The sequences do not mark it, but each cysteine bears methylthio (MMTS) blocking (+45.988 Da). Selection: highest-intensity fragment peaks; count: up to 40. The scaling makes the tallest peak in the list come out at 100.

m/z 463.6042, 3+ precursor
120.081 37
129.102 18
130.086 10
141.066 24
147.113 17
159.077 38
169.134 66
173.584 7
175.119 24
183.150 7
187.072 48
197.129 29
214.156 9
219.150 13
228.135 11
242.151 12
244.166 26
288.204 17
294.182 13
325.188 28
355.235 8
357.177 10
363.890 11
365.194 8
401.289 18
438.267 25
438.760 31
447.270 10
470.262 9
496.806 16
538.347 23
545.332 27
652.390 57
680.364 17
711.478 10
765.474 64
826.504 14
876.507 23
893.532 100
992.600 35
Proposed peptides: {"GELPVQINHILR": 0.99}
PTMs: none; Error: -2.0 ppm; Backbone bonds with an ion: 10 of 11; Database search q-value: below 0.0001; Protein's organism: Mus musculus; Precursor neutral mass: 1387.791 Da; Order not fixed by the main ion series: G1-E2
Annotated peaks: 175.119 is y1 | 288.204 is y2 | 401.289 is y3 | 538.347 is y4 | 652.390 is y5 | 765.474 is y6 | 893.532 is y7 | 447.270 is y7 2+ | 992.600 is y8 | 496.806 is y8 2+ | 545.332 is y9 2+ | 363.890 is y9 3+ | 187.072 is b2 | 876.507 is y7-NH3 | 438.760 is y7-NH3 2+ | 159.077 is a2 | 169.134 is int PV-CO | 197.129 is int PV | 214.156 is int QI-CO | 228.135 is int VQ | 242.151 is int QI | 325.188 is int PVQ | 365.194 is int INH

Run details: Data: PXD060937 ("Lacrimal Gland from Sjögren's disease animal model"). Material from Mus musculus was analysed. Experimental condition: material: lacrimal gland; strain: BALB/c; health: healthy control; time: 38 weeks of age; extract: urea lysate, S-Trap tryptic digest. The peptides result from digestion with trypsin. Run on Orbitrap Fusion ETD, fragmented with HCD.